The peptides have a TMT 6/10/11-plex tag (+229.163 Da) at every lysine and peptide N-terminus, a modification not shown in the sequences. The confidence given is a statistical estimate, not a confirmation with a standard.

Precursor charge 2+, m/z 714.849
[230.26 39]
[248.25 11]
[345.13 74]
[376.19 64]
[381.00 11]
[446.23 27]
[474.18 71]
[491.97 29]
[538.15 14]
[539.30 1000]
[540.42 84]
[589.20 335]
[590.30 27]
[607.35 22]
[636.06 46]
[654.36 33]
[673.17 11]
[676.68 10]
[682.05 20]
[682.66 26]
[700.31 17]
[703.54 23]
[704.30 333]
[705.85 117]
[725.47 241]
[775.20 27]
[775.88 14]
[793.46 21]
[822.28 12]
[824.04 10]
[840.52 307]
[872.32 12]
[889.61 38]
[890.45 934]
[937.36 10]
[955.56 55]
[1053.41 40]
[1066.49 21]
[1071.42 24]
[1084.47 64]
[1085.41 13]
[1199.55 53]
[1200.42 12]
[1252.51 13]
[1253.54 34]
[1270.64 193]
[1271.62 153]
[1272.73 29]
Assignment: DEDDADYK
Match confidence: 99%
Could also be: none
Modifications: only the fixed ones | Formula: C55[13C]8H95N11[15N]2O24 | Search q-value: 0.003 | Organism: Homo sapiens | Order taken from the database: none
Annotation: 345.13 is b1; 376.19 is y1; 446.23 is a2; 474.18 is b2; 539.30 is y2; 540.42 is y2 M+1; 589.20 is b3; 590.30 is b3 M+1; 654.36 is y3; 704.30 is b4; 705.85 is precursor-H2O²⁺; 725.47 is y4; 775.20 is b5; 840.52 is y5; 872.32 is b6-H2O; 890.45 is b6; 955.56 is y6; 1053.41 is b7; 1066.49 is y7-H2O; 1084.47 is y7; 1085.41 is y7 M+1

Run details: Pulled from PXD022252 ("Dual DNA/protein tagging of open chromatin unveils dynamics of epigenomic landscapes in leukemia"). Organism of origin: Homo sapiens. The study introduces iDAPT, a combined transposase/peroxidase method that tags DNA and proteins at accessible chromatin, and uses iDAPT-MS to identify proteins bound to open chromatin. It was applied to human leukemia cell lines, including granulocytic differentiation of acute promyelocytic leukemia cells. Conditions are multiplexed by TMT labelling within each run. Conditions of this sample: material: nuclear lysate; extract: streptavidin enrichment of biotin-tagged chromatin proteins. Digest: trypsin. How were the spectra acquired? On LTQ Orbitrap, using CID. Fragments were measured at unit resolution, so match them within 0.5 m/z.